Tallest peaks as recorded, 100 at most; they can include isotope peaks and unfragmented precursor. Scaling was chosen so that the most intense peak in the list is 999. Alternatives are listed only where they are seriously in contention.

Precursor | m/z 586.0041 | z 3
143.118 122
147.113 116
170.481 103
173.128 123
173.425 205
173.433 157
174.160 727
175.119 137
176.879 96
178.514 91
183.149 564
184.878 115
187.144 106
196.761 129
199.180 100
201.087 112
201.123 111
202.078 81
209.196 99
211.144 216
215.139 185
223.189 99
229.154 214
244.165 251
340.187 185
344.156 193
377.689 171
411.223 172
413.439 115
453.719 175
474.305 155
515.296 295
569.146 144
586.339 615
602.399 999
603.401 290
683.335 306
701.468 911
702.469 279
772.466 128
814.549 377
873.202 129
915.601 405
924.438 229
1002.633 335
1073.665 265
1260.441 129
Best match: PLEAGSQASTLVSVIRK (99%)
PTMs: none; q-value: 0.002; Organism: Beta vulgaris; Specificity: one end was not made by the enzyme; Residues the ladder does not order: P1-L2, G5-Q7, S13-R16
Fragment ions:
ion	m/z
y5	602.399
y6	701.468
a2	183.149
y8	915.601
y7	814.549
y9	1002.633
b7	683.335
y5 13C	603.401
y6 13C	702.469
y10	1073.665
b10-H2O	924.438
b2	211.144
internal AGSQ	344.156
internal TL	215.139
b3	340.187
b4	411.223
y1	147.113
internal EA	201.087
internal TL-CO	187.144

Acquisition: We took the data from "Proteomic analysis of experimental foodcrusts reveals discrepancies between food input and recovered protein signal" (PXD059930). Enzyme: trypsin. MS2 spectra: HCD, acquired on Orbitrap Fusion.